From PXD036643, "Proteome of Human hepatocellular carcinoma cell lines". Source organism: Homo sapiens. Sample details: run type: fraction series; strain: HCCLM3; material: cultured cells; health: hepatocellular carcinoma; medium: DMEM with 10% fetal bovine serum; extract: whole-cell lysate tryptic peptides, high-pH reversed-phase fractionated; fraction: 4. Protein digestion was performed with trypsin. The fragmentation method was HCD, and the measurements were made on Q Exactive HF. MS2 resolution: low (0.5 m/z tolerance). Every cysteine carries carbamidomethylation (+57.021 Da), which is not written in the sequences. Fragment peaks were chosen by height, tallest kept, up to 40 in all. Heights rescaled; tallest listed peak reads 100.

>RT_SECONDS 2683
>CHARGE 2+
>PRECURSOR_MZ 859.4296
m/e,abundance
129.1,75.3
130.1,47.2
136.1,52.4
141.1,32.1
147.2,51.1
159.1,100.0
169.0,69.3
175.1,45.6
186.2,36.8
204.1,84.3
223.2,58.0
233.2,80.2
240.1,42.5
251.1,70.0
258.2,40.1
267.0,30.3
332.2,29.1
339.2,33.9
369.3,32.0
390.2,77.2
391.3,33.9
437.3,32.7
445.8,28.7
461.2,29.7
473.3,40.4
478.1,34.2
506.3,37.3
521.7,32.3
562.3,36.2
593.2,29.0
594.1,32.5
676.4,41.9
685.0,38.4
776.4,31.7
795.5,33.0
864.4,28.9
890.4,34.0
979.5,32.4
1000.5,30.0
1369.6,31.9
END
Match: YSVPAAEHSTITAWGK
Probability correct: 99%
Theoretical neutral mass: 1716.8471 Da | Backbone bonds with an ion: 9 of 15 | Source protein: Nicotinamide phosphoribosyltransferase (NAMPT, P43490) | Neutral mass: 1716.845 Da | Termini: one end was not made by the enzyme | Order taken from the database: Y1-S2, P4-E7, H8-S9, T10-I11
Peak identities: 129.1 -> y1-H2O | 147.2 -> y1 | 159.1 -> imm(W) | 186.2 -> y2-H2O | 204.1 -> y2 | 223.2 -> a2 | 233.2 -> b2-H2O | 251.1 -> b2 | 332.2 -> b3-H2O | 390.2 -> y3 | 461.2 -> y4 | 562.3 -> y5 | 685.0 -> y13^2 | 776.4 -> y7 | 1000.5 -> y9